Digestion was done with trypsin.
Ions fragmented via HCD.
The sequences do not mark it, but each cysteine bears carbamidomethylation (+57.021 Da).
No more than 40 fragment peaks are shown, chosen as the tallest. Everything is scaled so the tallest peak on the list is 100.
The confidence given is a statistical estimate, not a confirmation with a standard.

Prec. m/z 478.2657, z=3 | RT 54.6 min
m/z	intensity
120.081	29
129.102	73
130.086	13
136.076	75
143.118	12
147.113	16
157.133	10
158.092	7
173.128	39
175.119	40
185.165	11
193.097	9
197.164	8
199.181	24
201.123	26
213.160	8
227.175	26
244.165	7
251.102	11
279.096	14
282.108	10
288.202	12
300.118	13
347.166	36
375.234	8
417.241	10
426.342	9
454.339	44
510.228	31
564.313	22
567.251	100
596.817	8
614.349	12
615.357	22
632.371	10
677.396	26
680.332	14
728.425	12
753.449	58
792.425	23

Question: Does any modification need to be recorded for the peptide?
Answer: No.

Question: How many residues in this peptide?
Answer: It contains 13 residues.

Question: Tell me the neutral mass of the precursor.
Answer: By the relation M = (m/z − 1.00728) × 3, M is 1431.775 Da.

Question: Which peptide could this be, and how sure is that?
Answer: KLVIPSDLGYGDR - 99%

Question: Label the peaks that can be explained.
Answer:
* 175.119 = y1
* 347.166 = y3
* 510.228 = y4
* 567.251 = y5
* 680.332 = y6
* 454.339 = b4
* 753.449 = b7
* 158.092 = y1-NH3
* 426.342 = a4
* 185.165 = int LV-CO
* 213.160 = int LV
* 282.108 = int PSD-H2O
* 300.118 = int PSD
* 136.076 = imm(Y)

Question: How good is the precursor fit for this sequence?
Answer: Calc. m/z 478.2647, error +2.2 ppm.